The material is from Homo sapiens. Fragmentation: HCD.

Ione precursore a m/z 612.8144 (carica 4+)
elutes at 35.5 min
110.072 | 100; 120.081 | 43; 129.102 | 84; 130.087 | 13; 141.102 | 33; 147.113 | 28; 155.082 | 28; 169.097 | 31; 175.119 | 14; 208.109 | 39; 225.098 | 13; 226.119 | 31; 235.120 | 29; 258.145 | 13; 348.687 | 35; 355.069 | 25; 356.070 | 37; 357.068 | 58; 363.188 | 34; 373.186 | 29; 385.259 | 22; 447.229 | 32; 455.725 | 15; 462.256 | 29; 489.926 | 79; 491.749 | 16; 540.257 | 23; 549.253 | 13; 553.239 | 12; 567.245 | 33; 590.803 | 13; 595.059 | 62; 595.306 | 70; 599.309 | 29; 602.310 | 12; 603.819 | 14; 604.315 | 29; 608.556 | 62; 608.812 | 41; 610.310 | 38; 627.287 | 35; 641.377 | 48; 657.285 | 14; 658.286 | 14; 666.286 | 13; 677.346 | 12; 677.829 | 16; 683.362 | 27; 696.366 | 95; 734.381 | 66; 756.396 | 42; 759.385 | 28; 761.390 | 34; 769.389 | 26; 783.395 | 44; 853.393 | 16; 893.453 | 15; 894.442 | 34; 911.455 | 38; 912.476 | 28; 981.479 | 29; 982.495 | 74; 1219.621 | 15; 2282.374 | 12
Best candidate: APSFHSPEKPGAFLAQSPHVSEK - 0.99
Modifications: none | Formula: C111H166N30O33 | Calculated mass: 2447.2234 Da | Precursor mass error: +2.1 ppm | Matched intensity: 62% | Observed mass: 2447.228 Da | Residues the ladder does not order: A1-P2, S3-H5, P7-E8, P10-L14, S21-E22
Annotated peaks: 110.072 imm. H, 120.081 imm. F, 129.102 y1-18, 130.087 y1-17, 141.102 a2, 147.113 y1, 155.082 PG internal, 169.097 b2, 225.098 HS internal, 226.119 PGA internal, 235.120 PH internal, 258.145 y2-18, 348.687 y6^2, 363.188 y3, 373.186 PGAF internal, 447.229 y8-18^2, 462.256 y4, 489.926 y14^3, 491.749 y9^2, 540.257 b5, 599.309 y5, 608.556 precursor-17^4, 608.812 precursor-17^4 iso1, 627.287 b6, 696.366 y6, 734.381 y14^2, 769.389 b15^2, 783.395 y7, 853.393 b8, 893.453 y8-18, 894.442 y8-17, 911.455 y8, 981.479 b9, 982.495 y9